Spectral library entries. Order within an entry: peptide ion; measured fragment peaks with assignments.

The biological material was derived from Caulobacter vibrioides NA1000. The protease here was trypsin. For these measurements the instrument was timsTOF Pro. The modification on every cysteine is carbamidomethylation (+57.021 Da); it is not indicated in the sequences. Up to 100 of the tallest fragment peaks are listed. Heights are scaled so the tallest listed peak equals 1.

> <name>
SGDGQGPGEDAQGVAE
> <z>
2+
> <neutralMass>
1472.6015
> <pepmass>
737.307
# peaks
219.096(0.20) "y2+"
260.087(0.08) "b3+"
298.120(0.16)
299.097(0.15) "b4-H2O+"
328.158(0.26)
351.128(0.17)
354.176(0.16)
369.175(0.19)
371.085(0.30)
375.178(0.21)
375.190(0.14) "y4+"
376.953(0.14)
381.145(0.24)
391.152(0.22)
417.167(0.24)
426.200(0.18)
445.161(0.19) "b5+"
447.865(0.11)
449.180(0.40)
470.194(0.13)
471.221(0.15)
477.667(0.23)
484.186(0.81) "b6-H2O+"
485.231(0.17) "y5-H2O+"
486.163(0.16)
492.689(0.12)
502.175(0.26)
502.190(0.10) "b6+"
503.248(0.25) "y5+"
504.687(0.35)
526.210(0.18)
541.218(0.42)
550.212(0.26)
555.215(0.24)
556.246(0.16)
572.743(0.25)
578.723(0.87)
588.236(0.26)
605.750(0.32)
620.264(0.19)
621.223(0.17)
627.272(0.17)
628.260(0.08)
632.721(0.14)
644.365(0.13)
655.276(0.18)
657.251(0.09)
657.280(0.11)
667.202(0.09)
689.244(0.19)
690.799(0.16)
692.907(0.13)
695.264(0.17)
697.274(0.15)
713.292(0.11)
714.256(0.10)
719.301(0.19)
728.298(0.19) "prec-H2O++"
728.713(0.32)
728.816(0.30)
739.340(0.20)
767.283(0.71) "b9-H2O+"
772.073(0.08)
783.307(0.19)
785.294(0.15)
785.314(0.23) "b9+"
795.354(0.07)
803.292(0.19)
811.376(0.37)
822.338(0.16)
823.319(0.22)
882.326(0.11) "b10-H2O+"
898.339(0.17)
900.329(0.17) "b10+"
953.349(0.28) "b11-H2O+"
969.451(0.17)
971.358(0.39) "b11+"
999.449(0.11)
1026.350(0.24)
1045.435(0.30)
1063.418(0.13)
1082.396(0.29) "b12-NH3+"
1082.433(0.12)
1099.435(0.25) "b12+"
1101.358(0.23)
1101.406(0.15)
1102.878(0.08)
1138.438(1.00) "b13-H2O+"
1139.515(0.09) "y12-H2O+"
1151.778(0.24)
1156.442(0.94) "b13+"
1157.483(0.38)
1159.486(0.12)
1221.482(0.13)
1224.001(0.11)
1237.512(0.49) "b14-H2O+"
1240.471(0.17)
1255.509(0.54) "b14+"
1256.535(0.34)
1328.562(0.09)
Match confidence: very strong, 99%

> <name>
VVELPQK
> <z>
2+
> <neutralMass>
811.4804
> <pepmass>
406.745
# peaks
194.132(0.02)
202.122(0.02)
212.135(0.02)
226.115(0.14) "internal-PQ"
226.132(0.02)
228.109(0.05)
239.149(0.02)
240.093(0.02)
240.147(0.02)
241.117(0.01)
243.132(0.02) "internal-EL"
257.156(0.01)
257.171(0.01)
258.143(0.03) "y2-NH3+"
275.170(0.01) "y2+"
276.174(0.04)
279.598(0.02)
285.135(0.01)
286.137(0.04)
296.086(0.02)
296.195(0.02)
300.992(0.01)
301.096(0.02)
310.137(0.01)
311.187(0.02)
312.174(0.03)
319.173(0.02)
325.182(0.03)
326.191(0.01)
337.185(0.13)
340.083(0.02)
340.168(0.02)
340.194(0.02)
342.206(0.02)
345.218(0.02)
348.202(0.03) "y6-H2O++"
354.209(0.10) "y3-H2O+"
355.196(0.03) "y3-NH3+"
358.213(0.01)
372.222(1.00) "y3+"
372.239(0.02)
375.199(0.01)
383.086(0.02)
399.167(0.01)
412.082(0.02)
414.207(0.02)
425.161(0.01)
426.179(0.02)
429.239(0.01)
433.202(0.01)
439.244(0.04)
442.211(0.03)
443.276(0.02)
449.183(0.01)
451.229(0.03)
452.222(0.02)
468.211(0.02)
469.298(0.02)
472.280(0.01)
484.952(0.01)
485.306(0.32) "y4+"
486.146(0.02)
530.326(0.02)
539.316(0.02)
542.200(0.01)
556.317(0.01)
567.310(0.01)
579.314(0.01)
596.127(0.01)
596.335(0.07) "y5-H2O+"
597.319(0.01) "y5-NH3+"
614.347(0.42) "y5+"
614.382(0.02)
615.246(0.02)
616.802(0.01)
617.290(0.01)
618.373(0.02)
625.342(0.01)
625.374(0.01)
625.398(0.02)
626.368(0.01)
636.267(0.01)
636.308(0.03)
681.297(0.01)
696.396(0.01) "y6-NH3+"
713.374(0.03)
713.417(0.32) "y6+"
782.399(0.01)
Match confidence: very strong, 99%

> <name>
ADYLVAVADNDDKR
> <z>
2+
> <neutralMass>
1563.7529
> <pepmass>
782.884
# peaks
213.158(0.04) "internal-LV"
277.152(0.04) "internal-YL"
300.149(0.05)
303.212(0.31) "y2+"
331.197(0.06)
334.169(0.07)
350.132(0.87) "b3+"
351.143(0.10)
351.941(0.03)
352.774(0.03)
362.819(0.06)
374.169(0.03)
376.218(0.09)
383.260(0.06)
397.091(0.04)
399.239(0.05)
418.196(0.05)
418.233(0.11) "y3+"
420.177(0.06)
422.205(0.03)
425.233(0.08)
435.215(0.04)
436.762(0.05)
437.225(0.06)
446.204(0.07)
451.848(0.05)
452.245(0.03)
463.215(0.50) "b4+"
467.215(0.08)
480.287(0.05)
492.250(0.04)
502.243(0.06) "y9++"
506.262(0.10)
512.910(0.06)
517.186(0.05)
517.264(0.10)
520.237(0.03)
530.746(0.05)
530.760(0.04)
534.247(0.10)
534.287(0.04)
535.294(0.04)
545.782(0.05)
550.940(0.03)
551.777(0.04) "y10++"
552.281(0.18)
562.289(0.41) "b5+"
563.278(0.05)
572.930(0.08)
586.892(0.03)
587.783(0.05)
589.884(0.04)
605.334(0.21)
609.322(0.05)
614.257(0.06)
615.313(0.04) "b6-H2O+"
619.306(0.04)
620.311(0.05)
633.326(0.46) "b6+"
641.759(0.05)
642.726(0.05)
642.746(0.16)
647.311(0.23) "y5+"
660.267(0.07)
660.766(0.10)
661.350(0.04)
676.359(0.06)
677.941(0.23)
683.287(0.04)
683.779(0.04)
684.239(0.04)
685.860(0.04)
686.859(0.06)
689.855(0.06) "y12++"
690.352(0.11) "y12++ 13C"
704.366(0.08)
723.959(0.04)
727.303(0.04)
732.390(0.07) "b7+"
733.380(0.06)
733.399(0.08)
762.334(0.26) "y6+"
774.816(0.04)
788.888(0.03)
805.429(0.06)
815.365(0.03) "y7-H2O+"
833.375(0.52) "y7+"
833.433(0.03)
833.455(0.05)
834.343(0.04)
834.429(0.04)
932.437(0.54) "y8+"
933.457(0.09)
1003.472(0.58)
1003.488(0.46) "y9+"
1004.417(0.03)
1102.549(0.49) "y10+"
1215.628(0.04) "y11+"
1546.743(0.29)
1564.736(1.00)
Match confidence: very strong, 99%

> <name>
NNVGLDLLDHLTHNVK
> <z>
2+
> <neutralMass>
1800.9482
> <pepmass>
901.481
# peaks
212.059(0.05)
229.090(0.03) "b2+"
311.131(0.03) "b3-NH3+"
328.158(0.02) "b3+"
360.248(0.02)
366.202(0.03)
385.185(0.03) "b4+"
468.238(0.03)
481.242(0.02) "b5-NH3+"
498.265(0.02) "b5+"
579.234(0.02)
579.259(0.03)
609.333(0.02)
612.331(0.02)
627.312(0.03)
646.574(0.01)
655.345(0.02)
664.848(0.03)
686.876(0.03)
711.402(0.03) "y6+"
714.717(0.03)
717.366(0.01)
718.325(0.02)
725.374(0.02)
728.675(0.01)
738.401(0.03)
751.158(0.02)
778.889(0.09) "b14++"
787.452(0.02) "y14++"
787.518(0.05)
787.940(0.04)
828.434(0.03) "b15++"
830.309(0.03)
848.464(0.02) "y7+"
850.456(0.03)
874.966(0.04)
892.979(0.02) "prec-NH3++"
893.466(0.04)
954.530(0.02)
1060.569(0.02)
1189.720(0.02)
1287.688(0.03) "b12-H2O+"
1328.700(0.02)
1403.657(0.02)
1457.801(0.01) "y13-NH3+"
1474.803(0.02) "y13+"
1476.859(0.01)
1801.955(1.00) "prec+"
Match confidence: very strong, 99%